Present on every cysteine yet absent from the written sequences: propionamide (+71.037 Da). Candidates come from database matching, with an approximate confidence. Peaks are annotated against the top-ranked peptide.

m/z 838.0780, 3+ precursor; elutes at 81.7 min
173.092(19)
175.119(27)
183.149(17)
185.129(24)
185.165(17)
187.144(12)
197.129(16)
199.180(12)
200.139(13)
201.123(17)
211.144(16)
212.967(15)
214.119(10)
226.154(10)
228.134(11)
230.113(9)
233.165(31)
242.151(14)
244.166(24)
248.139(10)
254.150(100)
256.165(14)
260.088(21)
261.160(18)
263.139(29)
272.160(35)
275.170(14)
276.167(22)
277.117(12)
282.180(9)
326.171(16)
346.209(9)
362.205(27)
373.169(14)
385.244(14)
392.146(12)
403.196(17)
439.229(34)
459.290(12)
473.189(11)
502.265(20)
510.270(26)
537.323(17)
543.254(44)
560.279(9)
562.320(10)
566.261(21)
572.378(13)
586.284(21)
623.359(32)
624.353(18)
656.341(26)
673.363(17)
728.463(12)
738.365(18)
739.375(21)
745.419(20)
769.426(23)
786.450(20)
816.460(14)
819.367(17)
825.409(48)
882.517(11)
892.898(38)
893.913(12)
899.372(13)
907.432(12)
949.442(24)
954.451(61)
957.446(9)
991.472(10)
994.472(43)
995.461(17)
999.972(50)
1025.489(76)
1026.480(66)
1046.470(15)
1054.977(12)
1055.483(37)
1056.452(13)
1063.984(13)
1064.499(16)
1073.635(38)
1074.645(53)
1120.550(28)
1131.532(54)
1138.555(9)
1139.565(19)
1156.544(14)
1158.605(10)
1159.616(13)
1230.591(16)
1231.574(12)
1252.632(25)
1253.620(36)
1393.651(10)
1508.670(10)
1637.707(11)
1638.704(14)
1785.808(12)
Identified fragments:
m/z 275.170: y3
m/z 362.205: y4
m/z 562.320: y6
m/z 907.432: y9
m/z 994.472: y10
m/z 1131.532: y11
m/z 566.261: y11 2+
m/z 1230.591: y12
m/z 1393.651: y13
m/z 1508.670: y14
m/z 1637.707: y15
m/z 819.367: y15 2+
m/z 892.898: y16 2+
m/z 949.442: y17 2+
m/z 999.972: y18 2+
m/z 1063.984: y19 2+
m/z 1120.550: y20 2+
m/z 173.092: b2
m/z 272.160: b3
m/z 385.244: b4
m/z 200.139: y2-H2O
m/z 201.123: y2-NH3
m/z 673.363: y7-H2O
m/z 991.472: y18-NH3 2+
m/z 1054.977: y19-H2O 2+
m/z 1055.483: y19-NH3 2+
m/z 254.150: b3-H2O
m/z 1138.555: b21-H2O 2+
m/z 244.166: a3
m/z 392.146: int FED
m/z 1638.704: y15 isotope
Leading candidate: ATVLQTLFEDYVHSSEETVSGAK selected as M+1
Confidence in the match: strong, 85%
PTMs: none
From protein: ATP-dependent RNA helicase (DDX31, A0AAA9RRF7)
Protein positions: 592-614
Organism: Bos taurus
Precursor neutral mass: 2511.212 Da (M+1 peak)
Order not shown by the fragments: A1-T2, S15-E17, T18-V19, G21-K23

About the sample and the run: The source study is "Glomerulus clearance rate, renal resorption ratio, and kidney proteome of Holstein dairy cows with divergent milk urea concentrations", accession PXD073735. The sample is from Bos taurus. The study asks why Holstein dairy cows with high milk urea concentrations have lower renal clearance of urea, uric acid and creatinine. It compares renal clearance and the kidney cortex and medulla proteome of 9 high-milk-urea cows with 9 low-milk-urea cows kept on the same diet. Sample details: strain: German Holstein; material: kidney cortex and medulla; medium: total mixed ration, 15% crude protein. The digestion used trypsin. What were the spectra measured on? Q Exactive HF.